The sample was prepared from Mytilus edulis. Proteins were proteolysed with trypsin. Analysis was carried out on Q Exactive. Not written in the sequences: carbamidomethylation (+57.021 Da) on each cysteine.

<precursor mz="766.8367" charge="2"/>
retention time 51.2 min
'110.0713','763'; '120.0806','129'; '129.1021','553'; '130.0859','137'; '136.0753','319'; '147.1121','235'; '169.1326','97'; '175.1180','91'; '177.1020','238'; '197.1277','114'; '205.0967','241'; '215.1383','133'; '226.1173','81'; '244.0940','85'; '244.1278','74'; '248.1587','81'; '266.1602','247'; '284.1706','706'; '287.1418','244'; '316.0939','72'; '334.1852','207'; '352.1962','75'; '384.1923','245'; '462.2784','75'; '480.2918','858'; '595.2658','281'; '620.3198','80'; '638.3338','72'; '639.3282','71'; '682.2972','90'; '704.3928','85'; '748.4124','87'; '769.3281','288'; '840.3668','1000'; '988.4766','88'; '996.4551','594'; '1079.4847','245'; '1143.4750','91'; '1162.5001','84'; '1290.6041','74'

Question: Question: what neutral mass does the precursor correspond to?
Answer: M = (m/z − 1.00728) × 2 = 1531.659 Da.

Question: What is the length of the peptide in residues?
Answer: 14 residues in total.

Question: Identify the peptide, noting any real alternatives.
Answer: GFGQM(ox)GVASSPCYR
Assignment confidence: 0.99

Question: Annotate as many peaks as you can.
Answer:
mz,ion
175.12,y1
595.27,y4
682.30,y5
769.33,y6
840.37,y7
996.46,y9
205.10,b2
1079.48,y10-CH4SO
177.10,a2
120.08,Imm-F
136.08,Imm-Y

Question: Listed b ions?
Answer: b2.